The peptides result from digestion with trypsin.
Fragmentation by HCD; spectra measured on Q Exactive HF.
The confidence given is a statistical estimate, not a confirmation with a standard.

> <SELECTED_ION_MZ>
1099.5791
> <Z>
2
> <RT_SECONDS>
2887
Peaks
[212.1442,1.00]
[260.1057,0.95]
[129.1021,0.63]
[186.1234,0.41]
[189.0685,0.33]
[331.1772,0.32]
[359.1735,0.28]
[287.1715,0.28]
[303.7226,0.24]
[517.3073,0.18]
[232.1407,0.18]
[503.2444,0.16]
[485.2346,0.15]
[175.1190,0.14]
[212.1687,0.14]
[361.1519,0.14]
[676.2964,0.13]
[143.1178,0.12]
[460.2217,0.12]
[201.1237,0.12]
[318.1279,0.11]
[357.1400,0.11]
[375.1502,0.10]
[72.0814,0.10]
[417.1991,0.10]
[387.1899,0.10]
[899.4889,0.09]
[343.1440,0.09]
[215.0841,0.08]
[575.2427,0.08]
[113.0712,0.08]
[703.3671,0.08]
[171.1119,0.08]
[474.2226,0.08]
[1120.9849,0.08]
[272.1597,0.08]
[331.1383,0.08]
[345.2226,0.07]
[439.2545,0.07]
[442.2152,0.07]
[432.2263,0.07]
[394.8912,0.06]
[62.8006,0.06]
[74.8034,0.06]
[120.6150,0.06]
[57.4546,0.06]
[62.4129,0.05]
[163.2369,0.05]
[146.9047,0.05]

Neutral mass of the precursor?
2197.144 Da, the result of (m/z minus 1.00728) times 2.

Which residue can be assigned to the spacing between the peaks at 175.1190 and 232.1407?
Observed difference: 57.0217. Matching residue: glycine (G). Residue mass: 57.0215.

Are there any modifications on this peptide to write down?
Negative.

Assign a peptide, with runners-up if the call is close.
GMAVTDTGKPIEVPVGEATLGR (prob. 0.99)

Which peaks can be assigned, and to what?
72.0814  V immonium
175.1190  y1
189.0685  b2
232.1407  y2
260.1057  b3
272.1597  internal-AVT
287.1715  internal-TGK
318.1279  internal-TDT
331.1772  a4
345.2226  y3
359.1735  b4
375.1502  internal-TDTG
417.1991  internal-VTDT
432.2263  a5
439.2545  internal-PIEV
442.2152  b5-H2O
460.2217  b5
517.3073  y5
575.2427  b6
676.2964  b7
703.3671  y7
899.4889  y9

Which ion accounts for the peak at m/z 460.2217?
The annotation at m/z 460.2217 is b5, which stands for the first 5 residues (GMAVT), charge 1+.

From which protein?
ATP synthase subunit beta (atpD, A0A3F3H0Q5), residues 68 to 89.

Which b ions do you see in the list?
b2, b3, b4, b5, b6 and b7.